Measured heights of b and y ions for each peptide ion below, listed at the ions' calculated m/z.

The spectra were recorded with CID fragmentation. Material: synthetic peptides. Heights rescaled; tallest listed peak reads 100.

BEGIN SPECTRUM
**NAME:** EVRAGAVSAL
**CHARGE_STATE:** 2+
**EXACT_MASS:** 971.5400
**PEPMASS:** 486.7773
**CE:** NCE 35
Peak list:
203.139: 15 y2
229.118: 2 b2
290.171: 29 y3
342.195: 1 b7^2
372.722: 4 y8^2
385.219: 4 b3
385.711: 13 b8^2
389.239: 13 y4
421.230: 100 b9^2
422.256: 4 y9^2
456.257: 3 b4
460.277: 3 y5
513.278: 1 b5
517.298: 2 y6
584.315: 11 b6
588.335: 5 y7
683.383: 44 b7
744.436: 8 y8
770.416: 19 b8
841.453: 25 b9
END SPECTRUM

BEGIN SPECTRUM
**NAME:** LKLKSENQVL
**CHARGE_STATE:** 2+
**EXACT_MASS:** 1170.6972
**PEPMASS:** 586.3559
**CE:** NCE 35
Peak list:
231.170: 3 y2
242.186: 11 b2
355.270: 5 b3
465.766: 3 y8^2
471.274: 13 b8^2
473.272: 2 y4
483.365: 8 b4
520.809: 100 b9^2
529.814: 9 y9^2
570.397: 2 b5
689.346: 3 y6
699.440: 4 b6
813.483: 3 b7
817.441: 4 y7
930.525: 16 y8
941.541: 7 b8
1040.610: 1 b9
END SPECTRUM

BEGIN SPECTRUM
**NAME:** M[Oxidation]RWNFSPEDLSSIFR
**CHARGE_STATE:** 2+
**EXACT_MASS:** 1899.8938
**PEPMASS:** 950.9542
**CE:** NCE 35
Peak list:
609.336: 4 y5
722.420: 100 y6
751.334: 2 b5
837.446: 15 y7
838.366: 13 b6
877.436: 4 y14^2
935.419: 6 b7
1063.542: 13 y9
1064.462: 15 b8
1150.574: 9 y10
1179.489: 47 b9
1297.642: 6 y11
1411.685: 2 y12
1597.765: 6 y13
1726.789: 2 b14
END SPECTRUM

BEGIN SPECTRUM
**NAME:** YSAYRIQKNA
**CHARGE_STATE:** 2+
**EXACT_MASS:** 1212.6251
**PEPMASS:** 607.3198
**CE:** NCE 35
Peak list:
204.098: 6 y2
251.103: 8 b2
322.140: 2 b3
332.193: 13 y3
377.698: 5 b6^2
441.727: 6 b7^2
446.754: 4 y7^2
460.251: 9 y4
482.272: 28 y8^2
485.203: 16 b4
505.775: 25 b8^2
525.788: 38 y9^2
562.796: 100 b9^2
573.336: 31 y5
641.304: 17 b5
729.437: 20 y6
754.388: 20 b6
882.447: 64 b7
892.500: 12 y7
963.537: 20 y8
1010.542: 47 b8
1050.569: 4 y9
END SPECTRUM

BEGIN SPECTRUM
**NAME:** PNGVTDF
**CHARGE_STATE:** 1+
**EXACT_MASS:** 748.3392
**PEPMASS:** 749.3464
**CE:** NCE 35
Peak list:
212.103: 3 b2
269.124: 15 b3
281.113: 1 y2
368.193: 38 b4
382.161: 10 y3
469.241: 18 b5
481.229: 3 y4
538.251: 10 y5
584.267: 100 b6
652.294: 6 y6
END SPECTRUM

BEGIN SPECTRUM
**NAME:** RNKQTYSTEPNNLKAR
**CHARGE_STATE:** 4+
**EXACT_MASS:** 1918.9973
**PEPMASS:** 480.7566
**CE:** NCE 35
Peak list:
175.119: 3 y1
187.629: 3 y3^2
244.171: 4 y4^2
246.156: 12 y2
264.156: 4 b4^2
271.151: 5 b2
301.193: 8 y5^2
314.680: 5 b5^2
348.193: 3 y9^3
358.214: 5 y6^2
370.184: 4 b9^3
374.251: 41 y3
377.204: 3 y10^3
396.212: 12 b6^2
399.246: 27 b3
402.535: 5 b10^3
406.741: 100 y7^2
431.558: 6 y11^3
439.728: 8 b7^2
440.549: 4 b11^3
465.241: 9 y12^3
487.335: 8 y4
490.251: 4 b8^2
507.927: 3 y13^3
516.258: 1 b13^3
521.786: 26 y9^2
527.305: 12 b4
550.625: 1 y14^3
554.773: 15 b9^2
558.957: 3 b14^3
565.302: 69 y10^2
582.636: 3 b15^3
588.639: 4 y15^3
601.378: 12 y5
603.299: 5 b10^2
628.353: 12 b5
646.833: 26 y11^2
660.321: 15 b11^2
697.357: 21 y12^2
715.421: 5 y6
717.342: 21 b12^2
761.386: 1 y13^2
773.884: 4 b13^2
791.416: 1 b6
812.474: 19 y7
941.516: 1 y8
1108.538: 1 b9
END SPECTRUM

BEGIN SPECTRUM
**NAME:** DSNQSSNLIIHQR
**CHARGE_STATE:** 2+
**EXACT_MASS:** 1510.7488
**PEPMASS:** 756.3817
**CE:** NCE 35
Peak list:
303.178: 20 y2
317.109: 1 b3
440.236: 88 y3
445.168: 4 b4
532.200: 5 b5
534.301: 3 y9^2
553.320: 100 y4
598.331: 7 y10^2
619.232: 1 b6
655.352: 19 y11^2
666.405: 44 y5
698.868: 70 y12^2
733.275: 3 b7
779.489: 15 y6
846.359: 20 b8
893.532: 18 y7
959.443: 18 b9
980.564: 36 y8
1067.596: 46 y9
1072.527: 13 b10
1195.654: 4 y10
1209.586: 25 b11
1337.644: 10 b12
END SPECTRUM

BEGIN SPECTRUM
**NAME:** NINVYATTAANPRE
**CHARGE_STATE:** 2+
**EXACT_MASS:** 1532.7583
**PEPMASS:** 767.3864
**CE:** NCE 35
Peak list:
228.134: 4 b2
304.162: 2 y2
342.177: 7 b3
401.214: 100 y3
441.246: 19 b4
515.257: 85 y4
547.267: 3 y10^2
586.294: 61 y5
604.309: 10 b5
653.823: 4 y12^2
657.331: 35 y6
675.346: 13 b6
693.860: 19 b13^2
710.365: 1 y13^2
758.379: 40 y7
776.394: 5 b7
859.427: 40 y8
877.441: 12 b8
930.464: 48 y9
948.479: 26 b9
1019.516: 57 b10
1093.527: 50 y10
1133.559: 85 b11
1192.596: 6 y11
1230.611: 2 b12
1306.639: 13 y12
END SPECTRUM

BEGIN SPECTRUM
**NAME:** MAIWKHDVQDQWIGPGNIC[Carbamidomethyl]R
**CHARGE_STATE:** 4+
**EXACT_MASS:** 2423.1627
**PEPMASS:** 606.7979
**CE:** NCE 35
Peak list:
335.150: 8 y2
358.679: 39 y6^2
387.190: 61 y7^2
443.732: 5 y8^2
448.234: 5 y3
491.252: 2 b8^2
502.248: 2 b4
513.578: 22 b12^3
536.771: 4 y9^2
551.273: 41 b13^3
555.282: 4 b9^2
562.277: 9 y4
570.280: 49 b14^3
598.950: 9 y15^3
600.801: 4 y10^2
619.298: 10 y5
621.638: 5 b16^3
630.343: 1 b5
658.314: 1 y11^2
659.653: 5 b17^3
676.824: 13 b11^2
703.674: 2 y17^3
716.351: 31 y6
722.344: 2 y12^2
741.369: 2 y18^3
750.691: 2 b19^3
769.864: 100 b12^2
773.372: 60 y7
826.406: 81 b13^2
854.917: 70 b14^2
886.456: 2 y8
988.975: 2 b17^2
END SPECTRUM

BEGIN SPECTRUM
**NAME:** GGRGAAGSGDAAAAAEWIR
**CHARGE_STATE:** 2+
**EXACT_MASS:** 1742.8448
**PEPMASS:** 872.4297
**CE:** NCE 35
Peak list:
271.151: 2 b3
288.203: 1 y2
429.197: 1 b11^2
470.247: 2 b6
474.282: 15 y3
500.234: 2 b13^2
535.752: 1 b14^2
571.271: 2 b15^2
603.325: 4 y4
614.300: 3 b8
635.792: 2 b16^2
637.810: 1 y13^2
671.322: 2 b9
673.328: 1 y14^2
674.362: 5 y5
708.847: 2 y15^2
728.832: 5 b17^2
737.358: 2 y16^2
745.399: 8 y6
785.374: 5 b18^2
786.349: 88 b10
815.408: 4 y17^2
816.436: 9 y7
843.919: 14 y18^2
857.386: 11 b11
887.473: 7 y8
928.423: 5 b12
958.510: 100 y9
999.460: 8 b13
1070.497: 9 b14
1073.537: 4 y10
1130.559: 7 y11
1141.534: 8 b15
1217.591: 5 y12
1270.577: 30 b16
1274.612: 17 y13
1345.650: 6 y14
1416.687: 2 y15
1456.656: 4 b17
1473.708: 11 y16
1569.740: 13 b18
END SPECTRUM

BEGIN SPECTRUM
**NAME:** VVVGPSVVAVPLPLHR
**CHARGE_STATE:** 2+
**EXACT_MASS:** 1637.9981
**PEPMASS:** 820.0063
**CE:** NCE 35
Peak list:
355.234: 1 b4
522.315: 15 y4
539.319: 4 b6
635.399: 1 y5
638.387: 7 b7
642.893: 9 y12^2
671.404: 10 y13^2
720.938: 33 y14^2
732.452: 100 y6
737.456: 6 b8
808.493: 4 b9
831.520: 23 y7
902.557: 35 y8
907.561: 19 b10
1001.625: 43 y9
1100.694: 5 y10
1117.698: 4 b12
1187.726: 1 y11
1284.779: 8 y12
1341.800: 4 y13
1440.869: 2 y14
1464.894: 3 b15
END SPECTRUM

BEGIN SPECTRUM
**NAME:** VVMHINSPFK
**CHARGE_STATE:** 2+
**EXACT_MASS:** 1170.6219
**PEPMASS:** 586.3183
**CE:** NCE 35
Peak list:
199.144: 9 b2
294.181: 4 y2
330.185: 2 b3
391.234: 13 y3
421.730: 54 y7^2
439.731: 13 b8^2
467.243: 17 b4
478.266: 17 y4
487.250: 100 y8^2
513.266: 9 b9^2
536.784: 33 y9^2
580.328: 17 b5
592.309: 11 y5
694.370: 13 b6
705.393: 43 y6
781.403: 13 b7
842.452: 37 y7
973.492: 35 y8
1025.524: 30 b9
END SPECTRUM

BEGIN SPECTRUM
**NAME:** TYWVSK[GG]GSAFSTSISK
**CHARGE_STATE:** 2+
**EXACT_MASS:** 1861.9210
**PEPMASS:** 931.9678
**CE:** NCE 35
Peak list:
265.118: 1 b2
347.229: 5 y3
434.261: 11 y4
451.198: 30 b3
492.753: 2 y10^2
512.248: 1 b8^2
535.309: 9 y5
550.266: 17 b4
613.822: 3 y11^2
621.301: 2 b10^2
622.341: 28 y6
637.298: 6 b5
657.338: 17 y12^2
664.817: 2 b11^2
706.873: 15 y13^2
715.341: 2 b12^2
758.857: 4 b13^2
769.409: 29 y7
799.912: 52 y14^2
815.399: 3 b14^2
840.446: 23 y8
858.915: 4 b15^2
879.436: 32 b6
881.444: 6 y15^2
984.500: 100 y10
1023.489: 5 b8
1094.526: 8 b9
1226.638: 21 y11
1241.595: 12 b10
1313.670: 64 y12
1328.627: 5 b11
1412.738: 23 y13
1429.675: 4 b12
1516.707: 3 b13
1598.817: 3 y14
1629.791: 8 b14
1716.823: 3 b15
END SPECTRUM

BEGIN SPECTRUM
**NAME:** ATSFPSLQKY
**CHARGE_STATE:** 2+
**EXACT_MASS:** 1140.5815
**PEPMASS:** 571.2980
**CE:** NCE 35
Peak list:
173.092: 4 b2
182.081: 5 y1
260.124: 1 b3
310.176: 31 y2
368.205: 18 y6^2
407.193: 10 b4
438.235: 7 y3
441.740: 4 y7^2
480.761: 5 b9^2
485.256: 18 y8^2
504.245: 2 b5
535.779: 6 y9^2
551.319: 3 y4
638.351: 6 y5
704.361: 5 b7
735.404: 100 y6
832.420: 22 b8
882.472: 13 y7
960.515: 13 b9
969.504: 29 y8
END SPECTRUM